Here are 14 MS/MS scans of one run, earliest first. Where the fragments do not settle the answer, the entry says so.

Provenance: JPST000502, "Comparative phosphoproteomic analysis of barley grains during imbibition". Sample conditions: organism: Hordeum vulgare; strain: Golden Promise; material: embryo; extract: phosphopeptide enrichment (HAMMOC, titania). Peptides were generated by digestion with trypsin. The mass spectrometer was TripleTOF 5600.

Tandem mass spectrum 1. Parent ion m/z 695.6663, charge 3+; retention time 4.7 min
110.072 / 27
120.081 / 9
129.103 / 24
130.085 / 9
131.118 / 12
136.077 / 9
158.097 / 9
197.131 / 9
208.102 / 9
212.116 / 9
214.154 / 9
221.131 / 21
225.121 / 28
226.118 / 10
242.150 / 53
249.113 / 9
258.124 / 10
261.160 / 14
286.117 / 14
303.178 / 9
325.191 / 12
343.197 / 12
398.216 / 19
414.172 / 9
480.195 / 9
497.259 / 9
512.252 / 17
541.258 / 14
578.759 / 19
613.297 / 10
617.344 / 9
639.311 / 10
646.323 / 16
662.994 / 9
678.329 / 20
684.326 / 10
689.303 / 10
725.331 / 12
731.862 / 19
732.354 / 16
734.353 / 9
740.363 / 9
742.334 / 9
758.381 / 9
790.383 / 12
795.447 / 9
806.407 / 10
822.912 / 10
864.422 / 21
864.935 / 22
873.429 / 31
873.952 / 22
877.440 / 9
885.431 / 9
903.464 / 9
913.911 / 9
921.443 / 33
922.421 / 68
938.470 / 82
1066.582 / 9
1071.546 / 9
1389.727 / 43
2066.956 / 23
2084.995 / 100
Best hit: LQTFSS(ph)FQKPVETNHNK [0.55]; LQTFS(ph)SFQKPVETNHNK [0.45]
The doubt is over which residue is modified.
Assignments, taking the likeliest candidate: imm H = 110.072 | imm F = 120.081 | y1-H2O = 129.103 | y1-NH3 = 130.085 | a2 = 214.154 | b2-NH3 = 225.121 | b2 = 242.150 | y2 = 261.160 | b3-H2O = 325.191 | b3 = 343.197 | y3 = 398.216 | y4 = 512.252 | internal PVETN = 541.258 | y5 = 613.297 | b6-H3PO4 = 646.323 | precursor-H3PO4³⁺ = 662.994 | y6-NH3 = 725.331 | y6 = 742.334 | y14-H3PO4²⁺ = 822.912 | y15-H3PO4²⁺ = 873.429 | y15-NH3²⁺ = 913.911 | b8-H3PO4 = 921.443 | y15²⁺ = 922.421 | y8 = 938.470 | y9 = 1066.582

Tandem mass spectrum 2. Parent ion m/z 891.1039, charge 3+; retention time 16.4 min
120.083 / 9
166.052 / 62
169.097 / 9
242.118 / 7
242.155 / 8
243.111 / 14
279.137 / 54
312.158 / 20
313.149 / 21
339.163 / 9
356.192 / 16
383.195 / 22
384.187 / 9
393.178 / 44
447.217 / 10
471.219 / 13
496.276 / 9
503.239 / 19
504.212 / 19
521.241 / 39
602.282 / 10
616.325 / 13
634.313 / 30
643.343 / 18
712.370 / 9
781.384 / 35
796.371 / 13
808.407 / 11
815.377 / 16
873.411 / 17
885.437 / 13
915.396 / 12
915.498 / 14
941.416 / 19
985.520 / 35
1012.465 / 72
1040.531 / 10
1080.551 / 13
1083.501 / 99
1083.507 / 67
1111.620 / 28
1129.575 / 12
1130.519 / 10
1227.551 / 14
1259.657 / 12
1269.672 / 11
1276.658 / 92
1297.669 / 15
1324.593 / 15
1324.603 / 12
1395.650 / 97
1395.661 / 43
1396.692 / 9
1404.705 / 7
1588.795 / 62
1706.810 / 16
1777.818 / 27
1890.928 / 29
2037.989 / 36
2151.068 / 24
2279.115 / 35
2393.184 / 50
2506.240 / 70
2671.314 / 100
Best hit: APPS(ph)PRPSAAAPSGAPVDALFLQNLM(ox) [0.85]; APPSPRPS(ph)AAAPSGAPVDALFLQNLM(ox) [0.15]
The doubt is over which residue is modified.
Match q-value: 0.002
Assignments, taking the likeliest candidate: imm F = 120.083 | y1 = 166.052 | b2 = 169.097 | internal QN = 243.111 | y2 = 279.137 | internal PVD = 312.158 | internal APSG = 313.149 | internal LQN = 356.192 | internal APVD = 383.195 | y3 = 393.178 | b9²⁺ = 471.219 | internal PVDAL = 496.276 | y4-NH3 = 504.212 | y4 = 521.241 | y5 = 634.313 | internal PVDALF = 643.343 | y6 = 781.384 | b17²⁺ = 796.371 | precursor-NH3³⁺ = 885.437 | b9 = 941.416 | b11-H3PO4 = 985.520 | b10 = 1012.465 | y9 = 1080.551 | b11 = 1083.501 | y11-NH3 = 1259.657 | y11 = 1276.658 | b15-H3PO4 = 1297.669 | b14 = 1324.603 | b15 = 1395.650 | y13 = 1404.705 | y15 = 1588.795 | b18 = 1706.810 | b19 = 1777.818 | b20 = 1890.928 | b21 = 2037.989 | b22 = 2151.068 | b23 = 2279.115 | b24 = 2393.184 | b25 = 2506.240

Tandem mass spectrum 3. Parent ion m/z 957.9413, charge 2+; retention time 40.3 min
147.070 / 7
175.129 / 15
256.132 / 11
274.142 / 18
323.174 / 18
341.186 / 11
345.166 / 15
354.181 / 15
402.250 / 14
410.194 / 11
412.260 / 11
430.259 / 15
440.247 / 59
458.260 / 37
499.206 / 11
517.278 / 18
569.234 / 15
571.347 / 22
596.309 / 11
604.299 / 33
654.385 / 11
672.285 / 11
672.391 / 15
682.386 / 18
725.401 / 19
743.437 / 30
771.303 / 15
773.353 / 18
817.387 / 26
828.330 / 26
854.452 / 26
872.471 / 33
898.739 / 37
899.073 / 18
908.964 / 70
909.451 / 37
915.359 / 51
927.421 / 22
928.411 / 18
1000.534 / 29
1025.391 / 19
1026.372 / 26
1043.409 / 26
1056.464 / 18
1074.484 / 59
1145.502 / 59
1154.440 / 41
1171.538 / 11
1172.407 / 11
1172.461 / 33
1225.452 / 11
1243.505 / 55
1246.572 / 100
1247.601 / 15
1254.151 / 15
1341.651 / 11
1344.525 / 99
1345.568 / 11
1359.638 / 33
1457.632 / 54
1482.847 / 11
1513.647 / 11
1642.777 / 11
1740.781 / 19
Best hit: ALSSVLTAEQSGS(ph)SDNLR [0.75]; ALSSVLTAEQSGSS(ph)DNLR [0.20]
The doubt is over which residue is modified.
Assignments, taking the likeliest candidate: internal SSV-H2O = 256.132 | internal SSV = 274.142 | b4-H2O = 341.186 | y3 = 402.250 | b5-H2O = 440.247 | b5 = 458.260 | y4 = 517.278 | b6 = 571.347 | y5 = 604.299 | b7-H2O = 654.385 | b7 = 672.391 | b8 = 743.437 | y6 = 771.303 | y8-H3PO4 = 817.387 | y7 = 828.330 | b9-H2O = 854.452 | b9 = 872.471 | precursor-H3PO4²⁺ = 908.964 | y8 = 915.359 | b10 = 1000.534 | y9-H2O = 1025.391 | y9-NH3 = 1026.372 | y9 = 1043.409 | y10-H3PO4 = 1074.484 | y11-H3PO4 = 1145.502 | y10-H2O = 1154.440 | y10 = 1172.461 | y11 = 1243.505 | y12-H3PO4 = 1246.572 | y12 = 1344.525 | y13-H3PO4 = 1359.638 | y13 = 1457.632 | b15 = 1513.647 | b17-H3PO4 = 1642.777 | b17 = 1740.781

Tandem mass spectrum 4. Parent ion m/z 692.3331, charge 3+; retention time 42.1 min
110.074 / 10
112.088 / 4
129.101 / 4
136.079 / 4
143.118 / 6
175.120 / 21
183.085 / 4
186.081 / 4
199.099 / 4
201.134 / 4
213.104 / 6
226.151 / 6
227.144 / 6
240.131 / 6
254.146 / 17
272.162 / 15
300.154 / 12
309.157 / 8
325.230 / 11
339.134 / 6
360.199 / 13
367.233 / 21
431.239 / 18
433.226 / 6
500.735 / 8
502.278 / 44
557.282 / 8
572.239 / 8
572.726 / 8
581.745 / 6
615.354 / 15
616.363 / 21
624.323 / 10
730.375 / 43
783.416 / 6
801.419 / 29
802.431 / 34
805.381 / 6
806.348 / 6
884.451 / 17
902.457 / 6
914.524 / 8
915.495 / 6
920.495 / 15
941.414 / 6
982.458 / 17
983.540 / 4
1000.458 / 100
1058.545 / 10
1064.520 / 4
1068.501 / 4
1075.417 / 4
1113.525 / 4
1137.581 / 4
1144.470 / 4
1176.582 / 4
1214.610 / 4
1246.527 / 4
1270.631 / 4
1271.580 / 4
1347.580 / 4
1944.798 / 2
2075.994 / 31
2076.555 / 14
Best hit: PKVPS(ph)TDPDGSLADLAAGQR [0.60]; PKVPST(ph)DPDGSLADLAAGQR [0.35]
The doubt is over which residue is modified.
Assignments, taking the likeliest candidate: imm R-NH3 = 112.088 | y1 = 175.120 | b2 = 226.151 | internal LAD = 300.154 | b3 = 325.230 | y3 = 360.199 | y4 = 431.239 | y5 = 502.278 | b5-NH3 = 572.239 | b11-NH3²⁺ = 572.726 | y6 = 615.354 | b13-H3PO4²⁺ = 624.323 | y7 = 730.375 | y8-H2O = 783.416 | y8 = 801.419 | y10-H2O = 983.540 | y11 = 1058.545 | b11-NH3 = 1144.470 | b12-H3PO4 = 1176.582 | y13 = 1270.631

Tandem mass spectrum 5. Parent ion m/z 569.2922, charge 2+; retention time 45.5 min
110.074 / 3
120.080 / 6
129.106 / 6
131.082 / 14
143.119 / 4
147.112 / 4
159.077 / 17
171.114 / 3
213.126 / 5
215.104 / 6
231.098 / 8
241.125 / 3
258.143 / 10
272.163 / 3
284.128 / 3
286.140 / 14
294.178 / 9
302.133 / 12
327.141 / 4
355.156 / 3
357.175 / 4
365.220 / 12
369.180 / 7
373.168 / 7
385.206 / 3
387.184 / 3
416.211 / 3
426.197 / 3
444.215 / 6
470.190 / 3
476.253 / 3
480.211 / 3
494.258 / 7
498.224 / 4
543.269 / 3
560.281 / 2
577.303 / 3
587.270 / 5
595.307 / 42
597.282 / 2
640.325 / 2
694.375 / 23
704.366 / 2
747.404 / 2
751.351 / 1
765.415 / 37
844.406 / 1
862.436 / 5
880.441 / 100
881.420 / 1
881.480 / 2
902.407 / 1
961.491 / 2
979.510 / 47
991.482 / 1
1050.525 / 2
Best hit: LGSQ(deam)IQDTFK [0.45]; VASEGLSFAEK [0.05]
More than one peptide fits the precursor and some of the fragments.
Assignments, taking the likeliest candidate: imm F = 120.080 | a2 = 143.119 | y1 = 147.112 | b2 = 171.114 | b3 = 258.143 | y2 = 294.178 | internal IQD = 357.175 | b4-H2O = 369.180 | b4 = 387.184 | precursor-H2O²⁺ = 560.281 | b8 = 844.406 | y7-H2O = 862.436 | y7 = 880.441 | b9 = 991.482

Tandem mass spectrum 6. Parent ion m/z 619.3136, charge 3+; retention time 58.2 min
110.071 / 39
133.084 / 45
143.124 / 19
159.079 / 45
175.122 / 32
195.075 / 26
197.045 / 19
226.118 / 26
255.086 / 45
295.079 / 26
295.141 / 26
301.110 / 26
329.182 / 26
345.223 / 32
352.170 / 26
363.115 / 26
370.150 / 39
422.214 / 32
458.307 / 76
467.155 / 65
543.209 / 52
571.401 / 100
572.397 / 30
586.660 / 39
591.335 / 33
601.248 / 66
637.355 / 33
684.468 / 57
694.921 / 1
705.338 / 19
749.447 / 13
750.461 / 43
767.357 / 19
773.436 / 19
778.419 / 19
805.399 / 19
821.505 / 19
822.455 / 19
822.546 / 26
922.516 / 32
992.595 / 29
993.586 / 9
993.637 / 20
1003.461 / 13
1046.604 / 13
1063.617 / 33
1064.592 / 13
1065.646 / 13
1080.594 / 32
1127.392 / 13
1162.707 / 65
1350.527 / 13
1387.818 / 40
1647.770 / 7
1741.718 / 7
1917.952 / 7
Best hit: DANS(ph)PQVAGNHLLLAVR picked at isotope +1 [0.99]
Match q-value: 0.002
Assignments: imm H = 110.071 | a2 = 159.079 | y1 = 175.122 | b3 = 301.110 | y3 = 345.223 | internal GNHL = 422.214 | y4 = 458.307 | y5 = 571.401 | y6 = 684.468 | y9 = 992.595 | y10-NH3 = 1046.604 | y10 = 1063.617 | y11 = 1162.707 | y13 = 1387.818

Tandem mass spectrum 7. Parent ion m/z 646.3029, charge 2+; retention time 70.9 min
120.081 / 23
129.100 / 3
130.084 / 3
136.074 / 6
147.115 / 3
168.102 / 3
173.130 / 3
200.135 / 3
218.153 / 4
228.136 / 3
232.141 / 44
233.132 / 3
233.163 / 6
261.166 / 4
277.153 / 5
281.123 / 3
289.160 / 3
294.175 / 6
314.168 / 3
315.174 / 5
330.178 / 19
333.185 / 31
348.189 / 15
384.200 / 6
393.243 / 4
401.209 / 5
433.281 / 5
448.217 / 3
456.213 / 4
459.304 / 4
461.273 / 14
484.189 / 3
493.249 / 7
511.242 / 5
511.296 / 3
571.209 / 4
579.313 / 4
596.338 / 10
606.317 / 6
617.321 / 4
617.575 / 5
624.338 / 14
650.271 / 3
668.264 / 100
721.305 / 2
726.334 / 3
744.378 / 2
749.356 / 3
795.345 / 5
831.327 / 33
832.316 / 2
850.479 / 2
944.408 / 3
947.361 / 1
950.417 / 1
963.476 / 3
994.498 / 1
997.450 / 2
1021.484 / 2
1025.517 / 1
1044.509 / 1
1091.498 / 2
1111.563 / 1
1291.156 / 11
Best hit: LSFLYPSC(triox)TGR [0.90]
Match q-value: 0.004
Assignments: imm F = 120.081 | imm Y = 136.074 | a2 = 173.130 | y2 = 232.141 | internal LY = 277.153 | y3-H2O = 315.174 | b3-H2O = 330.178 | y3 = 333.185 | b3 = 348.189 | a4 = 433.281 | b4 = 461.273 | y4 = 484.189 | y5 = 571.209 | a5 = 596.338 | b5-H2O = 606.317 | b5 = 624.338 | y6 = 668.264 | y7 = 831.327 | y8 = 944.408 | y9 = 1091.498

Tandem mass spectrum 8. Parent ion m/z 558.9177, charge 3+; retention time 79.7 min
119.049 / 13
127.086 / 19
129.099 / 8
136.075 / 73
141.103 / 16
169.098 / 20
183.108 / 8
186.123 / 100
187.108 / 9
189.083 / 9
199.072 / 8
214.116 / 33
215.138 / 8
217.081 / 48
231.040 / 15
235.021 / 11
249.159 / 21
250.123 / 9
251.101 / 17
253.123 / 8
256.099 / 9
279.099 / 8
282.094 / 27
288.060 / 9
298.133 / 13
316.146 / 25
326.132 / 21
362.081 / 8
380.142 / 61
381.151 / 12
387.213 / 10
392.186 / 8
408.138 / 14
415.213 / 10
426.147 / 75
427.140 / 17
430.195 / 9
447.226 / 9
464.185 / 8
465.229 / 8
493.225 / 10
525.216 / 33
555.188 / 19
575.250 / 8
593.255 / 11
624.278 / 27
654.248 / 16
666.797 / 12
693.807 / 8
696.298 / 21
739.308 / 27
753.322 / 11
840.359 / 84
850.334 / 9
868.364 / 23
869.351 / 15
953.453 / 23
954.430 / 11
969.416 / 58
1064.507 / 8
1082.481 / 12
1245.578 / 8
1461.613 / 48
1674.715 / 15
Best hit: NVTDYITDVVC(gsh)K [0.90]
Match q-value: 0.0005
Assignments: imm Y = 136.075 | a2 = 186.123 | b2 = 214.116 | internal TDY = 380.142 | b4 = 430.195 | internal TDYI = 493.225 | y2 = 555.188 | b5-H2O = 575.250 | b5 = 593.255 | y3 = 654.248 | y4 = 753.322 | y5-H2O = 850.334 | y5 = 868.364 | y6 = 969.416 | y7 = 1082.481 | y10 = 1461.613

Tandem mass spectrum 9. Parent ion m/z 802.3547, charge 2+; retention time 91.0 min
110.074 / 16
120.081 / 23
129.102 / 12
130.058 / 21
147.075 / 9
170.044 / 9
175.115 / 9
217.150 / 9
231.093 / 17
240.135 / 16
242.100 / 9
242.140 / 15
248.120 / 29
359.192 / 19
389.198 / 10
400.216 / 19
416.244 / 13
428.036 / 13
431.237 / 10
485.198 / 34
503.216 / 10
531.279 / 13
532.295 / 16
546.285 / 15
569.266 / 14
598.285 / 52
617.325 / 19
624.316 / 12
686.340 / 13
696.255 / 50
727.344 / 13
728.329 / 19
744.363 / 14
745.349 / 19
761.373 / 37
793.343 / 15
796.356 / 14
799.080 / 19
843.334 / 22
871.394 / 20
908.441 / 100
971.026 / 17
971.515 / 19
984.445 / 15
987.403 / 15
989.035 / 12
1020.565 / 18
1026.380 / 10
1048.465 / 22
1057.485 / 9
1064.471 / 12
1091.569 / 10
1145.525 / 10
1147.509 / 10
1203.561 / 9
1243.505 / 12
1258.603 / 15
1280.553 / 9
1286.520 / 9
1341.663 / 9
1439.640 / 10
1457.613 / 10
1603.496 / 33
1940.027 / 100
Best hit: S(ph)ATENIFGSAQGLTQ [0.70]; SAT(ph)ENIFGSAQGLTQ [0.25]
The doubt is over which residue is modified.
Assignments, taking the likeliest candidate: imm F = 120.081 | y1 = 147.075 | y2-NH3 = 231.093 | y2 = 248.120 | y4-H2O = 400.216 | b5-H3PO4 = 485.198 | y5 = 546.285 | b6-H3PO4 = 598.285 | y6 = 617.325 | y7-H2O = 686.340 | b6 = 696.255 | y8-NH3 = 744.363 | b7-H3PO4 = 745.349 | y8 = 761.373 | precursor-H2O²⁺ = 793.343 | b7 = 843.334 | y9 = 908.441 | b12-H3PO4 = 1145.525 | b12 = 1243.505 | b13-H3PO4 = 1258.603 | b14-H2O = 1439.640 | b14 = 1457.613

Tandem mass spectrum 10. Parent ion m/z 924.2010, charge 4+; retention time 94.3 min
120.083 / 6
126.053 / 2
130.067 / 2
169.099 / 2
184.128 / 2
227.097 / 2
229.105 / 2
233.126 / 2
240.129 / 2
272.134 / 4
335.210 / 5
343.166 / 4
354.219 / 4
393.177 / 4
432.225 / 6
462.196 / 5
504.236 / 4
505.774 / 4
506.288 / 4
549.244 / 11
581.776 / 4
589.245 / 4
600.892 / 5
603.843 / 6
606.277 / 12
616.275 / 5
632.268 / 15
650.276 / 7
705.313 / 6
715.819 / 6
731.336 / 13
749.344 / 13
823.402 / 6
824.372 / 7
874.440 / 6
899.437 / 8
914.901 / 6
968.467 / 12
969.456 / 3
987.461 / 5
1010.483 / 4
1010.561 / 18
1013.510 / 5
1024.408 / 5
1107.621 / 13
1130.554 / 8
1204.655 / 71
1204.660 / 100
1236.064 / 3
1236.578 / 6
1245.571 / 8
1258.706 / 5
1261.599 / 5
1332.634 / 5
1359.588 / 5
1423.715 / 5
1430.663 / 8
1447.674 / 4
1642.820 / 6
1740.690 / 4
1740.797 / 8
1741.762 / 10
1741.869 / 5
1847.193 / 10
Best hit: TGFSSGPPPAS(ph)PPVAGGPVPSSYNTVPPPPDEIQLAK picked at isotope +1 [0.50]; TGFSSGPPPAS(ph)PPVAGGPVPSSYN(deam)TVPPPPDEIQLAK [0.40]
The extra dalton could be deamidation or an isotope peak.
Assignments, taking the likeliest candidate: imm F = 120.083 | b4 = 393.177 | b5-H2O = 462.196 | y9²⁺ = 505.774 | b7-H2O = 616.275 | internal PSSYNT = 650.276 | b8 = 731.336 | b10 = 899.437 | y9 = 1010.561 | y10 = 1107.621 | y11 = 1204.655 | b14-H3PO4 = 1261.599 | b15-H3PO4 = 1332.634 | b14 = 1359.588 | b15 = 1430.663 | b19-H3PO4 = 1642.820 | b19 = 1740.797

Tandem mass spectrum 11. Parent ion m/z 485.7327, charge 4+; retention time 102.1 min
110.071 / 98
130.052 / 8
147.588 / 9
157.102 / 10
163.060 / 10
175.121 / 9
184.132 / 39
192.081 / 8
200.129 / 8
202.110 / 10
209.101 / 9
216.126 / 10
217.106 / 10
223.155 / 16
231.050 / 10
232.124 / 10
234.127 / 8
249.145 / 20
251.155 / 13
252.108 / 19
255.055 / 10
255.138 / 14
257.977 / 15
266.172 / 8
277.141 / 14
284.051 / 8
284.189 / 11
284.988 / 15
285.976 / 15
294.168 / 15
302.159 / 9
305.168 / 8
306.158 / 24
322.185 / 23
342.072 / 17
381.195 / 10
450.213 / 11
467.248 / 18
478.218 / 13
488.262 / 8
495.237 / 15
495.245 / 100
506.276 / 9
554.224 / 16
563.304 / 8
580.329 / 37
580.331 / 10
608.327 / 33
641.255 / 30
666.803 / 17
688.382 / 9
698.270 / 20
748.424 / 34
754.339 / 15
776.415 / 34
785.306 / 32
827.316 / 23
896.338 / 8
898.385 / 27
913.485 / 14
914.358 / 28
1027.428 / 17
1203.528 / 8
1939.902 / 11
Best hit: RHSNIPAHISPC(gsh)FR [0.85]
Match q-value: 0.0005
Assignments: imm H = 110.071 | b2²⁺ = 147.588 | y1 = 175.121 | a2 = 266.172 | b2-NH3 = 277.141 | b2 = 294.168 | b8³⁺ = 305.168 | internal PAH = 306.158 | y2 = 322.185 | b3 = 381.195 | a4 = 467.248 | b4-NH3 = 478.218 | b4 = 495.245 | internal PAHIS = 506.276 | a5 = 580.331 | b5 = 608.327 | y9²⁺ = 666.803 | a7 = 748.424 | b7 = 776.415 | y4 = 827.316 | y5-H2O = 896.338 | b8 = 913.485 | y5 = 914.358 | y6 = 1027.428 | precursor = 1939.902

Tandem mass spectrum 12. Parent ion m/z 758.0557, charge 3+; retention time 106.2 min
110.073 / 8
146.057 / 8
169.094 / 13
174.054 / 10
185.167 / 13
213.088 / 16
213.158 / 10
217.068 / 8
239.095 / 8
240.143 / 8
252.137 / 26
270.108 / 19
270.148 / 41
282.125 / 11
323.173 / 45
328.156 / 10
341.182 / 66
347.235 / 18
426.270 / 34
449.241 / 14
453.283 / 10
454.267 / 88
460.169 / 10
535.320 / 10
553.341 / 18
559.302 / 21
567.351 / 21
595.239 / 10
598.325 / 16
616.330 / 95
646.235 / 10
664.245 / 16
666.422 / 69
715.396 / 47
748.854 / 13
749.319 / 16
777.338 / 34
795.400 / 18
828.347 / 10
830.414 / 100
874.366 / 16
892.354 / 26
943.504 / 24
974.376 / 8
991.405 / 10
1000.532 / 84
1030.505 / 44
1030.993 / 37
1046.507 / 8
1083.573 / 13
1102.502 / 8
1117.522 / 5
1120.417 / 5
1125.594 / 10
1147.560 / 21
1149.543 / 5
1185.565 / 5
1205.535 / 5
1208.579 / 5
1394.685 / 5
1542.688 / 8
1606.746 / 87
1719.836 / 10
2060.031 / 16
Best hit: IVPATAIPDGW(kyn)M(ox)GLDVGPDSIK [0.85]
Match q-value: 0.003
Assignments: a2 = 185.167 | internal PD = 213.088 | b2 = 213.158 | internal PDG = 270.108 | internal PAT = 270.148 | internal PATA = 341.182 | y3 = 347.235 | internal PATAI = 454.267 | b6-H2O = 535.320 | b6 = 553.341 | y5 = 559.302 | y6-H2O = 598.325 | y6 = 616.330 | b7 = 666.422 | y7 = 715.396 | y8 = 830.414 | y9 = 943.504 | y10 = 1000.532 | y20²⁺ = 1030.505 | y11-CH4SO = 1083.573 | b11 = 1125.594 | y11 = 1147.560 | y13 = 1394.685 | y15 = 1606.746 | y16 = 1719.836 | y20 = 2060.031

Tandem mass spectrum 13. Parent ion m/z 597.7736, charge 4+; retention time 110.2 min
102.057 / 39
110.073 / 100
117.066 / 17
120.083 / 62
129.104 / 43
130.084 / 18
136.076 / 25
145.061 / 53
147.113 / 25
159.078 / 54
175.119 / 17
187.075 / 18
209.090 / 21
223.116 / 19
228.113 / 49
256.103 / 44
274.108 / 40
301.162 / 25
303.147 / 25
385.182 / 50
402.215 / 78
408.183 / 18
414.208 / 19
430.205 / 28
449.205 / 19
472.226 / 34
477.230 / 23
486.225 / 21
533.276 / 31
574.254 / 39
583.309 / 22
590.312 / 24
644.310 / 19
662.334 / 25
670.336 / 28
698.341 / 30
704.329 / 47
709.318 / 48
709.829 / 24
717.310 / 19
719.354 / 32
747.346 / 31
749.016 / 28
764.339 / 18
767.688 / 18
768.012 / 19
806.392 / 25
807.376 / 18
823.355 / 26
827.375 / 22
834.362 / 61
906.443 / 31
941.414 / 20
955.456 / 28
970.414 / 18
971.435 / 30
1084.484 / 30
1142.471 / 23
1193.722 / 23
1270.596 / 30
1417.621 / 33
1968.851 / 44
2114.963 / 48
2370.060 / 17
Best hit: SGESGRPYHFGEESYREW(ox)AK [0.65]
Assignments: imm H = 110.073 | a2 = 117.066 | imm F = 120.083 | y1-H2O = 129.104 | y1-NH3 = 130.084 | imm Y = 136.076 | b2 = 145.061 | y1 = 147.113 | b3 = 274.108 | internal SGR = 301.162 | y3-H2O = 402.215 | internal ESGR = 430.205 | b9²⁺ = 486.225 | b6 = 574.254 | y11²⁺ = 709.318 | b13²⁺ = 717.310 | y19³⁺ = 767.688 | b8 = 834.362 | y7 = 955.456 | b9 = 971.435 | y8 = 1084.484 | y11 = 1417.621 | b17 = 1968.851 | y17 = 2114.963

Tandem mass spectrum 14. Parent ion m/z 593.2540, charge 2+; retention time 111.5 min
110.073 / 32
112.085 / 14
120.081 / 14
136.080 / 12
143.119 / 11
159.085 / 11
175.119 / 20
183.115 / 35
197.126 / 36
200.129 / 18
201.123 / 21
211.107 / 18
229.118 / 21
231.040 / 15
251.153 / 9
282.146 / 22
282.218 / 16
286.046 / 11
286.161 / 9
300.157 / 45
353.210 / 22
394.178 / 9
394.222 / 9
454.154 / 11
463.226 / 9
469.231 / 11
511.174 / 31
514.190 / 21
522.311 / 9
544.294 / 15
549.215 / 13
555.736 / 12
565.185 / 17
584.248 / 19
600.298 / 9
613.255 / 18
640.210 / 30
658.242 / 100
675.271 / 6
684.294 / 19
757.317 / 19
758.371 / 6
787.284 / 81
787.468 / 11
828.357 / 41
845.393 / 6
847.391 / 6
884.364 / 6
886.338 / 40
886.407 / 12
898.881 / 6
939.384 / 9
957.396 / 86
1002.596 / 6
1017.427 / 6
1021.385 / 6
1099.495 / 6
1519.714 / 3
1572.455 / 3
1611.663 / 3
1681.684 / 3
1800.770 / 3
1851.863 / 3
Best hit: EVAVFGC(gsh)R [0.90]
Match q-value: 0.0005
Assignments: imm F = 120.081 | y1 = 175.119 | a2 = 201.123 | b2-H2O = 211.107 | b2 = 229.118 | b3-H2O = 282.146 | b3 = 300.157 | y2-H2O = 565.185 | precursor-H2O²⁺ = 584.248 | y3 = 640.210 | y4 = 787.284 | y5 = 886.338 | y6 = 957.396